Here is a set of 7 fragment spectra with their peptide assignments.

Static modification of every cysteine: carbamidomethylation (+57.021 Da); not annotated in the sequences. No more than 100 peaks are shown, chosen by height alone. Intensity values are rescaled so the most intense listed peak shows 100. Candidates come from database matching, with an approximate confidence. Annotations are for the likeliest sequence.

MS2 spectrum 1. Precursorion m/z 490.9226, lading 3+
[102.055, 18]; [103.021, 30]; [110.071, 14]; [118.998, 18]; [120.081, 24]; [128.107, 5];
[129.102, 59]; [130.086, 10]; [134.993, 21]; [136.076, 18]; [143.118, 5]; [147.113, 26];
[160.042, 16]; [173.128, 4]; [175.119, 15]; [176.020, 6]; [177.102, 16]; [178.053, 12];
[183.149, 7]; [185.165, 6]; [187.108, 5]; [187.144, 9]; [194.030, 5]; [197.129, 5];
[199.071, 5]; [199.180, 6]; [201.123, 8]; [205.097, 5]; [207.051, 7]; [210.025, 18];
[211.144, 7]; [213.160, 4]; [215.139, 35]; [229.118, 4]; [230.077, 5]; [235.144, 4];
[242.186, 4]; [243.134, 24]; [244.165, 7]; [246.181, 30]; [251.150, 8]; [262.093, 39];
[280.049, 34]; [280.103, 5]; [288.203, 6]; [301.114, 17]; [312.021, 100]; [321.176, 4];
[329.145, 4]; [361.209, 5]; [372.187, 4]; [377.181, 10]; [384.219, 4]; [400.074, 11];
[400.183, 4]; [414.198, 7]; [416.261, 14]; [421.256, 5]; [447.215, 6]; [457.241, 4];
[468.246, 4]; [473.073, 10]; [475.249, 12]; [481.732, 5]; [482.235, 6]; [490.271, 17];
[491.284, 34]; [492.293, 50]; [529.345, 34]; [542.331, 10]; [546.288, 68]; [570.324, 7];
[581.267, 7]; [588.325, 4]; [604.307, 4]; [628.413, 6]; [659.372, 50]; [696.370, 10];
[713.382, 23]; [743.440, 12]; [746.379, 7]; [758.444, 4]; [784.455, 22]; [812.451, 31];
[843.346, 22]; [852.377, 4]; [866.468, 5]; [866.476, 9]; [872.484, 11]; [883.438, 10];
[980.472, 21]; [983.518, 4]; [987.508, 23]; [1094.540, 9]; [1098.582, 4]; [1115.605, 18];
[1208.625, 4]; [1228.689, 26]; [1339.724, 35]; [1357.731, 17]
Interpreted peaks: imm. E at 102.06 | imm. H at 110.07 | y1 at 175.12 | b2 at 251.15 | y2 at 288.20 | y3 at 416.26 | y4 at 529.35 | b6-H2O at 581.27 | y5 at 628.41 | y6 at 743.44 | b8 at 843.35 | y7 at 872.48
Likeliest peptide: HLSSSSEDVLQLR, 0.90
Formula: C61H103N19O23 | Matched intensity: 11% | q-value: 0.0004

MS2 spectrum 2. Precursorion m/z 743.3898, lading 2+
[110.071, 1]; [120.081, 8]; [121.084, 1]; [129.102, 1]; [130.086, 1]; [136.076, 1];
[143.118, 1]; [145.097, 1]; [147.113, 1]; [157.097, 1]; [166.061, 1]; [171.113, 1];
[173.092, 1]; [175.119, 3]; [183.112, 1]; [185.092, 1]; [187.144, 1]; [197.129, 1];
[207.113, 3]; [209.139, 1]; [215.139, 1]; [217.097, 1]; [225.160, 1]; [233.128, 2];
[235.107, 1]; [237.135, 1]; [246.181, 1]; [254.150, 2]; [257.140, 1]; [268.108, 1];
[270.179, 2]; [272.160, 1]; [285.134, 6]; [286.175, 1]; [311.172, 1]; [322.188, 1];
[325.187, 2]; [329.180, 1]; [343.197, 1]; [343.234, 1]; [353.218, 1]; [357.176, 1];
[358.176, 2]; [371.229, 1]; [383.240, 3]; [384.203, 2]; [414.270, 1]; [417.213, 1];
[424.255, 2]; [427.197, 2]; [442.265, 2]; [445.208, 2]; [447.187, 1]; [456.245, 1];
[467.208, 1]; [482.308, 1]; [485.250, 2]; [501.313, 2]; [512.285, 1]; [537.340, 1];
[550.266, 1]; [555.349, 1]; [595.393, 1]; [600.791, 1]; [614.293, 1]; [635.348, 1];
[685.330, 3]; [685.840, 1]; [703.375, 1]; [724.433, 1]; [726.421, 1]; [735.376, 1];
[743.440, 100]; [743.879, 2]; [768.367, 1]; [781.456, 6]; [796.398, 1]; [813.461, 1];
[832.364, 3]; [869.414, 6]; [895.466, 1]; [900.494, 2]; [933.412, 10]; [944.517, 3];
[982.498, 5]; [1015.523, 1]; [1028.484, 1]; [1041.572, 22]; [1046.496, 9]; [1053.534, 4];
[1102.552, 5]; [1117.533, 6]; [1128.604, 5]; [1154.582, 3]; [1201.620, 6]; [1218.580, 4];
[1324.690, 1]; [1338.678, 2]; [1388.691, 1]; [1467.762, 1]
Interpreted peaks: imm. H at 110.07 | imm. F at 120.08 | imm. F M+1 at 121.08 | y1-H2O at 129.10 | y1-NH3 at 130.09 | imm. Y at 136.08 | y1 at 147.11 | a2 at 183.11 | y2 at 246.18 | b3 at 358.18 | y3 at 383.24 | a4 at 417.21 | b4-H2O at 427.20 | b4 at 445.21 | int. PYGE at 447.19 | y4 at 482.31 | y9-H2O(2+) at 512.29 | y5 at 595.39 | y6 at 724.43 | y7 at 781.46 | y8 at 944.52 | y9 at 1041.57 | y10 at 1128.60
Likeliest peptide: [Gln->pyro-Glu]-QVFSPYGELVHVK, 0.99
Formula: C71H104N16O19 | Matched intensity: 21% | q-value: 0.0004

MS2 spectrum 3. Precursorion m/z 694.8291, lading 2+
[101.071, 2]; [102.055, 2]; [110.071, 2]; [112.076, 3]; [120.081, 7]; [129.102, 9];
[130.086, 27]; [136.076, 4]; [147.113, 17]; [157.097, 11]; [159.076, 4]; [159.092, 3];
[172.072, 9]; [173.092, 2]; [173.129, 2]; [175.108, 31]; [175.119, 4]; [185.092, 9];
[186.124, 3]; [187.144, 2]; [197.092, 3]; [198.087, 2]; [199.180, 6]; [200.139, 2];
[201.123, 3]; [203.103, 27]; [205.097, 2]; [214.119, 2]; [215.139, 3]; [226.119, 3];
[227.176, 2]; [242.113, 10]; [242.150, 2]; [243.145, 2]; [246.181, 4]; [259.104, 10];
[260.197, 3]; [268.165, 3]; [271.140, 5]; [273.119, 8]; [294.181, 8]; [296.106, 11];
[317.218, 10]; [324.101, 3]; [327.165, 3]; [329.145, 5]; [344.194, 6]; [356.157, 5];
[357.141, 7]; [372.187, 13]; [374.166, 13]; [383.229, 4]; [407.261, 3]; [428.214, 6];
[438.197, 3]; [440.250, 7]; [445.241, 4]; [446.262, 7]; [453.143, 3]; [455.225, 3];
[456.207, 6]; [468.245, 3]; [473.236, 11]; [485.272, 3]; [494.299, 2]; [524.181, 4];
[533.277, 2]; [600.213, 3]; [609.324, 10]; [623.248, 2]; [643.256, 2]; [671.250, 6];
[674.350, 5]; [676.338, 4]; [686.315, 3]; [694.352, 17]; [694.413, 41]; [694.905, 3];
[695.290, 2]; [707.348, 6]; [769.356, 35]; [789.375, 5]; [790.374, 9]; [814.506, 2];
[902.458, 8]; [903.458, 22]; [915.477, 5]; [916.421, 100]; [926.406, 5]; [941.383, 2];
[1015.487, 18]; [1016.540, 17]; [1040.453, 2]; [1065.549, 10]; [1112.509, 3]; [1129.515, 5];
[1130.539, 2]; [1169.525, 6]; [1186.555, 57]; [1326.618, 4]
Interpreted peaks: imm. E at 102.06 | imm. F at 120.08 | y1-H2O at 129.10 | y1-NH3 at 130.09 | imm. Y at 136.08 | y1 at 147.11 | int. TG at 159.08 | int. GN at 172.07 | a2 at 175.11 | b2-H2O at 185.09 | int. NV-CO at 186.12 | b2 at 203.10 | int. NV at 214.12 | b3-H2O at 242.11 | y2 at 246.18 | int. GNV at 271.14 | int. TGN at 273.12 | int. CY-CO at 296.11 | y3 at 317.22 | int. CY at 324.10 | b4-H2O at 356.16 | b4-NH3 at 357.14 | int. TGNV at 372.19 | b4 at 374.17 | a5 at 445.24 | y4 at 446.26 | int. CYE at 453.14 | b5-H2O at 455.23 | b5-NH3 at 456.21 | b5 at 473.24 | int. CYEA at 524.18 | int. FCYE at 600.21 | y5 at 609.32 | precursor-NH3(2+) at 686.32 | y6 at 769.36 | y7 at 916.42 | y8 at 1015.49 | y9-NH3 at 1112.51 | y10-NH3 at 1169.53 | y10 at 1186.56
Likeliest peptide: TTGNVFCYEAVK, 0.99
Formula: C61H93N15O20S | Matched intensity: 62% | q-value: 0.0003

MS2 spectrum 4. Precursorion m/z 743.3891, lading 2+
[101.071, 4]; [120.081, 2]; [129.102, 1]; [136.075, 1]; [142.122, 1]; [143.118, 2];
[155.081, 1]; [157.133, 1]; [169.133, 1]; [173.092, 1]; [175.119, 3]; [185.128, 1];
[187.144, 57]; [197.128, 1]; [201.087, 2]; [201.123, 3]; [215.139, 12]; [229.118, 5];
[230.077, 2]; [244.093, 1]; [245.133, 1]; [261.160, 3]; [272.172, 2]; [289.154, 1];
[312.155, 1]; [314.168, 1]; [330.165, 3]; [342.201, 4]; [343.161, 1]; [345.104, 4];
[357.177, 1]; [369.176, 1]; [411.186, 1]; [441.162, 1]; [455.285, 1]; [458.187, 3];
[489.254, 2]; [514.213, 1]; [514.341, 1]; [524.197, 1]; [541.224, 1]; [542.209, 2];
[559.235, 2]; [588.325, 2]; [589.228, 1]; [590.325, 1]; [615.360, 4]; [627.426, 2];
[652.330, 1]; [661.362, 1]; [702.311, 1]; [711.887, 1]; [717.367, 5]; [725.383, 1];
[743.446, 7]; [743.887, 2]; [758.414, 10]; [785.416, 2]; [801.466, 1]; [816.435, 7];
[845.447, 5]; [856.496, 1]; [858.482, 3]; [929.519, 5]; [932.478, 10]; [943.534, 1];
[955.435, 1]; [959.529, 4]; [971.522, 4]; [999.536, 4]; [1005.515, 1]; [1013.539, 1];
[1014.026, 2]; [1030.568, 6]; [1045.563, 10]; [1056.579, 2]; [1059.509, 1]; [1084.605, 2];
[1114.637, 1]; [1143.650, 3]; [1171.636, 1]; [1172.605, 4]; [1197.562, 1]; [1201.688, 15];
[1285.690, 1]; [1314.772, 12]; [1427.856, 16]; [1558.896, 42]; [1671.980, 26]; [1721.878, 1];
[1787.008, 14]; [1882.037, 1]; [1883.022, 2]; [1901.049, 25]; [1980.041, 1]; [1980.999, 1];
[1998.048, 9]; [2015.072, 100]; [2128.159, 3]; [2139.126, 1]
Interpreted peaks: imm. Q at 101.07 | a2 at 173.09 | y1 at 175.12 | b2 at 201.09 | b3 at 314.17 | b4-H2O at 411.19 | y4 at 489.25 | y5 at 588.33 | b6-H2O at 652.33 | y6 at 717.37 | y7 at 816.44 | y8 at 929.52 | y10 at 1172.61 | y11 at 1285.69
Likeliest peptide: EALDQLVEVGWAR, 0.90
Formula: C66H104N18O21 | Matched intensity: 7% | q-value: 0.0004

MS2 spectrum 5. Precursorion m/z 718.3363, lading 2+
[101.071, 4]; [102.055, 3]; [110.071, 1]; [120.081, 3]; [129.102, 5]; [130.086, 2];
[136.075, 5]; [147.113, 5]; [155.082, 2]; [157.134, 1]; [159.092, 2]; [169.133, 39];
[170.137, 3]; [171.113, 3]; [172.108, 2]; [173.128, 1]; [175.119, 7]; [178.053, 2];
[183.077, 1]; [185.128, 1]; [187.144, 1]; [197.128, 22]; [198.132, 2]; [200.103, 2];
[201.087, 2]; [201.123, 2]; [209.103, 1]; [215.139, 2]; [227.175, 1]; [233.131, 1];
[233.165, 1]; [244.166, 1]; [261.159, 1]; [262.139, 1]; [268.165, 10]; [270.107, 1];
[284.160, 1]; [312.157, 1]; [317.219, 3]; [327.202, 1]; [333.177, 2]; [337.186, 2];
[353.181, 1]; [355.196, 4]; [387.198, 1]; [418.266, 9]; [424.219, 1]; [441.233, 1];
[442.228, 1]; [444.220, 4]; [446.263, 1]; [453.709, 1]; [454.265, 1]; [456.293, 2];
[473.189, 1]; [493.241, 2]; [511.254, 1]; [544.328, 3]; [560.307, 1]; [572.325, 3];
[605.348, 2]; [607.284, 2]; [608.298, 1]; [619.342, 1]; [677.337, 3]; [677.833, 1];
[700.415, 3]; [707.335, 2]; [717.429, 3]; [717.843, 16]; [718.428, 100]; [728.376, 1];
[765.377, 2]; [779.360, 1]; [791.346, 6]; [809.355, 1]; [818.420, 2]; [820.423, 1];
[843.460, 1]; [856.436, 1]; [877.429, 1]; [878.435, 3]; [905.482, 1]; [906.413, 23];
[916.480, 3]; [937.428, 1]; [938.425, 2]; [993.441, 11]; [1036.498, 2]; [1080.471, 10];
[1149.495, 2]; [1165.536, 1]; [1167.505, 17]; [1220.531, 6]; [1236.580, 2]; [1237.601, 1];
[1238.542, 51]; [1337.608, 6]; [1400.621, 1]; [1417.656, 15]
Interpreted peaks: a1 at 101.07 | imm. E at 102.06 | y1-H2O at 129.10 | y1-NH3 at 130.09 | y1 at 147.11 | a2 at 172.11 | b2-NH3 at 183.08 | b2 at 200.10 | y2 at 262.14 | y3 at 333.18 | y4 at 446.26 | y5 at 560.31 | y6 at 707.34 | y7 at 820.42 | y8-CH4SO at 843.46 | y9 at 1036.50 | y10 at 1165.54 | y11 at 1236.58
Likeliest peptide: QAAEESLM[Oxidation]NLADK, 0.90
Formula: C58H98N16O24S | Matched intensity: 8% | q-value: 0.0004

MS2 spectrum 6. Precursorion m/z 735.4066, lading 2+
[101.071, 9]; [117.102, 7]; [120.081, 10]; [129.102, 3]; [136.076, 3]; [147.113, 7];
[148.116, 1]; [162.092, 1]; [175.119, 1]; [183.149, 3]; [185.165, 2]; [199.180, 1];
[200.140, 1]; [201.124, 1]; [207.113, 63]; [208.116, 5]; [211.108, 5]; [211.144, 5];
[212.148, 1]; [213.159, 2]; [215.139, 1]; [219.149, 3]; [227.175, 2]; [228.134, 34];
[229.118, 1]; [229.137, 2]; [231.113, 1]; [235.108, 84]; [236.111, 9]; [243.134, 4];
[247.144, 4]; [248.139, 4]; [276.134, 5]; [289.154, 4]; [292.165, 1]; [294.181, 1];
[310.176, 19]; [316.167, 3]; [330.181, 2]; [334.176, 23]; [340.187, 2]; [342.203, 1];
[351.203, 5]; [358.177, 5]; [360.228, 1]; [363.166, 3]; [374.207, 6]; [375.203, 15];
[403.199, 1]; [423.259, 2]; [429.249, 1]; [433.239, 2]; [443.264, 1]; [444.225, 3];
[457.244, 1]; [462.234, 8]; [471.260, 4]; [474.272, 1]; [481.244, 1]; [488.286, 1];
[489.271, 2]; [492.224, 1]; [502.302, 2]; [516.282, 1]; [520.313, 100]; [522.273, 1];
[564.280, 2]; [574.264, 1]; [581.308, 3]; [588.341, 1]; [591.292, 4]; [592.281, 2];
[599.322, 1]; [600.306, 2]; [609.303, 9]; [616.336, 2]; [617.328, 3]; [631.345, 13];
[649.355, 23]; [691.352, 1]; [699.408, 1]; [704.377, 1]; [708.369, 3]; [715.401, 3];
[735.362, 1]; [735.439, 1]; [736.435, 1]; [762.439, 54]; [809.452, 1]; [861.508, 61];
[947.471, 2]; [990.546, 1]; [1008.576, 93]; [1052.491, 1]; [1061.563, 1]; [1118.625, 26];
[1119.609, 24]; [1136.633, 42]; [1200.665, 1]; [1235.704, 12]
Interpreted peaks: imm. Q at 101.07 | imm. F at 120.08 | y1-H2O at 129.10 | imm. Y at 136.08 | y1 at 147.11 | y1 M+1 at 148.12 | int. PL-CO at 183.15 | int. VL-CO at 185.17 | int. VQ-CO at 200.14 | a2 at 207.11 | a2 M+1 at 208.12 | int. PL at 211.14 | int. PL M+1 at 212.15 | int. VL at 213.16 | int. LE-CO at 215.14 | int. FV-CO at 219.15 | int. VQ at 228.13 | int. VQ M+1 at 229.14 | b2 at 235.11 | b2 M+1 at 236.11 | int. LE at 243.13 | int. FV at 247.14 | int. QF-CO at 248.14 | int. QF at 276.13 | y2-H2O at 292.17 | y2 at 310.18 | b3-H2O at 316.17 | b3 at 334.18 | int. LEP at 340.19 | int. VLE at 342.20 | int. FVL at 360.23 | int. PLY at 374.21 | int. FVQ at 375.20 | y3 at 423.26 | b4-H2O at 444.23 | b4 at 462.23 | int. VQFV at 474.27 | int. QFVL at 488.29 | int. FVLE at 489.27 | y4-H2O at 502.30 | y4 at 520.31 | int. FVQF at 522.27 | a5 at 581.31 | b5-H2O at 591.29 | b5-NH3 at 592.28 | b5 at 609.30 | y5-H2O at 631.35 | y5 at 649.36 | b6 at 708.37 | y6 at 762.44 | y7 at 861.51 | y8 at 1008.58 | y9-H2O at 1118.63 | y9-NH3 at 1119.61 | y9 at 1136.63 | y10 at 1235.70
Likeliest peptide: SFVQFVLEPLYK, 0.99
Formula: C73H108N14O18 | Matched intensity: 91% | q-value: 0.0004

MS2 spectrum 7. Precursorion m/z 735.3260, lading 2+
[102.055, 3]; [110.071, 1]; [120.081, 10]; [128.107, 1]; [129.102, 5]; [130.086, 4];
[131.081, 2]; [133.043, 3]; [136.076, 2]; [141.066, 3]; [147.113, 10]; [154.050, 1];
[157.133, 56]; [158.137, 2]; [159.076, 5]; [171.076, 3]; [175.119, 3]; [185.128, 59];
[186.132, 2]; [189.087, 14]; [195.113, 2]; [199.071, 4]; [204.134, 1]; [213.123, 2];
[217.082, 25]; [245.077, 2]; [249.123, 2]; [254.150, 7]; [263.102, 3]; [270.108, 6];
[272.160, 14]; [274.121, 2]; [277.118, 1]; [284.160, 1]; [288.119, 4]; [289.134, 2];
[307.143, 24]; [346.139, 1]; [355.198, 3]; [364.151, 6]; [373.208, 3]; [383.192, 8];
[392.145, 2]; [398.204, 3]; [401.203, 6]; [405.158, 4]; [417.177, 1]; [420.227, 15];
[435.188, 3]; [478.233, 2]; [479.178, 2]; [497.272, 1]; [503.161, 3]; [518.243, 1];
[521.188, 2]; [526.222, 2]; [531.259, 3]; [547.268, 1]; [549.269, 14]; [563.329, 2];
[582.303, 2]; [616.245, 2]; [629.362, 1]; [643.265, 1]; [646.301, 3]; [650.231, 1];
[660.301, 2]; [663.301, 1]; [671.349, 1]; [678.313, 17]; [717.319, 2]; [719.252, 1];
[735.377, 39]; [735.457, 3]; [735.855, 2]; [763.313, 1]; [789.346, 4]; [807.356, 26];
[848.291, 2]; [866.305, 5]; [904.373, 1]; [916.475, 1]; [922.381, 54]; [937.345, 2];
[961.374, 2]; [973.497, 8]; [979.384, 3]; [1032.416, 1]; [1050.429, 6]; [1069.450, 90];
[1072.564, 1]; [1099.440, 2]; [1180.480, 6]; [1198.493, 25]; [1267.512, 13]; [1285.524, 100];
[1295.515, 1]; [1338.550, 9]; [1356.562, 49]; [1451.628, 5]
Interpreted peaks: imm. E at 102.06 | imm. F at 120.08 | y1-H2O at 129.10 | y1-NH3 at 130.09 | int. AS-CO at 131.08 | imm. C(cam) at 133.04 | int. AS-H2O at 141.07 | y1 at 147.11 | a2 at 157.13 | a2 M+1 at 158.14 | int. AS at 159.08 | b2 at 185.13 | b2 M+1 at 186.13 | int. SE-CO at 189.09 | int. SE-H2O at 199.07 | int. SE at 217.08 | int. DE at 245.08 | int. EF-CO at 249.12 | b3-H2O at 254.15 | int. FD at 263.10 | int. ASE-H2O at 270.11 | b3 at 272.16 | int. LC at 274.12 | int. EF at 277.12 | int. ASE at 288.12 | y2-H2O at 289.13 | y2 at 307.14 | int. SEF-H2O at 346.14 | int. SEF at 364.15 | a4 at 373.21 | b4-H2O at 383.19 | int. EFD at 392.15 | b4 at 401.20 | y3 at 420.23 | int. ASEF at 435.19 | int. SEFD at 479.18 | int. DEEE at 503.16 | int. EFDE at 521.19 | y8-H2O(2+) at 526.22 | y4-H2O at 531.26 | y4 at 549.27 | y10(2+) at 643.27 | y5-H2O at 660.30 | b6 at 663.30 | y5 at 678.31 | y6-H2O at 789.35 | y6 at 807.36 | y7-H2O at 904.37 | y7 at 922.38 | b9-H2O at 1032.42 | b9 at 1050.43 | y8 at 1069.45 | y9-H2O at 1180.48 | y9 at 1198.49 | y10-H2O at 1267.51 | y10 at 1285.52 | y11-H2O at 1338.55 | y11 at 1356.56
Likeliest peptide: IASEFDEEELCK, 0.99
Formula: C62H96N14O25S | Matched intensity: 85% | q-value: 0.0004

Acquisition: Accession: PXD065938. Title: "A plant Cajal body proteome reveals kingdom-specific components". Source organism: Nicotiana benthamiana. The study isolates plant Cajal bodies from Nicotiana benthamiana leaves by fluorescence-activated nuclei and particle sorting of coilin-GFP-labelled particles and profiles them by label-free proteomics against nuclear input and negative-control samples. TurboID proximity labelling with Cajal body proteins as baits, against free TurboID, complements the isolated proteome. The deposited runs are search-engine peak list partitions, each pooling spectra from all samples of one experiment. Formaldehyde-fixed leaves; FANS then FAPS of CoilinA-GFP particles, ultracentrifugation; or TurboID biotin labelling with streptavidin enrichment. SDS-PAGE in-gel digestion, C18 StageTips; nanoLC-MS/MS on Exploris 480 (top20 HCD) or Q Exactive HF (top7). Enzyme: trypsin. The peak lists were processed by MaxQuant, which moves fragments of known charge to their 1+ m/z.